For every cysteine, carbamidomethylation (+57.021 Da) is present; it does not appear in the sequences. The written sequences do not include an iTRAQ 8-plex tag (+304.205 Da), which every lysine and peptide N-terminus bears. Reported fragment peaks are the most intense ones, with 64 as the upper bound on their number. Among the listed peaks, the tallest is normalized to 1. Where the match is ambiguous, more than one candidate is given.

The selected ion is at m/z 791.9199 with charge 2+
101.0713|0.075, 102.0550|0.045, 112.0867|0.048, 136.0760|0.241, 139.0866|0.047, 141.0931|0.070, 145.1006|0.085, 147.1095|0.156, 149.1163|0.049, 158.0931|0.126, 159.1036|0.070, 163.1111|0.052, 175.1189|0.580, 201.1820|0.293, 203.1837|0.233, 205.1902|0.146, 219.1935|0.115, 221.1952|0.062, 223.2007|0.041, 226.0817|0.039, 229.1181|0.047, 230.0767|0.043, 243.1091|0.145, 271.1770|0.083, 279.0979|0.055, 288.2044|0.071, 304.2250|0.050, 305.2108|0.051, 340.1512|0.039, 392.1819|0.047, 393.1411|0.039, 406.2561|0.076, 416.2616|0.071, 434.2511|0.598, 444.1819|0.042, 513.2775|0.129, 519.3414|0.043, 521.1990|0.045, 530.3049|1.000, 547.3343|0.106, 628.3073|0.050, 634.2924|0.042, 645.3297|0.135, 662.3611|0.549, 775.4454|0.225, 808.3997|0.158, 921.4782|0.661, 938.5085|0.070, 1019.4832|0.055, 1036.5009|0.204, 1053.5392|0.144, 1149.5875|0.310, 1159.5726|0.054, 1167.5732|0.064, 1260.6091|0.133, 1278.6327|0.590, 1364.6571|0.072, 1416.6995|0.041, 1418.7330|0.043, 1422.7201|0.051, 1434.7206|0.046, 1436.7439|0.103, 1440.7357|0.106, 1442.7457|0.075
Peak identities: y4 530.3049, y7 921.4782, b1 434.2511, b8-NH3 1278.6327, y1 175.1189, b3 662.3611, y9 1149.5875, Y immonium 136.0760, b4 775.4454, y8 1036.5009, y6 808.3997, internal NQ 243.1091, b6 1053.5392, y5 645.3297, y4-NH3 513.2775, y1-NH3 158.0931, b2 547.3343, y2-NH3 271.1770, a1 406.2561, Q immonium 101.0713, y2 288.2044, y3 416.2616, b5 938.5085, b7 1167.5732, internal YD 279.0979, y8-NH3 1019.4832, cleaved tag 305.2108, y5-NH3 628.3073, R-NH3 immonium 112.0867, internal LD 229.1181, internal DLY 392.1819, E immonium 102.0550, internal YDNQ 521.1990, a2 519.3414, internal DN 230.0767, internal YDN 393.1411
Candidate sequences:
1) ELDLYDNQIR (confidence 99%)
Modifications: only the fixed ones | Calculated mass: 1581.8305 Da | Matched intensity: 75% | Bond coverage: 9 of 9 | Protein: Protein phosphatase 1 regulatory subunit 7 (PPP1R7, A0A8C2NH13) | Residues: 157-166 | Taxon: Capra hircus | Residues the ladder does not order: none

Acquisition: This one is from Capra hircus. Sample details: strain: Anhui white goat; material: ovary; itraq mix: prepubertal and pubertal ovaries. The enzyme used for digestion was trypsin. Run on Q Exactive HF.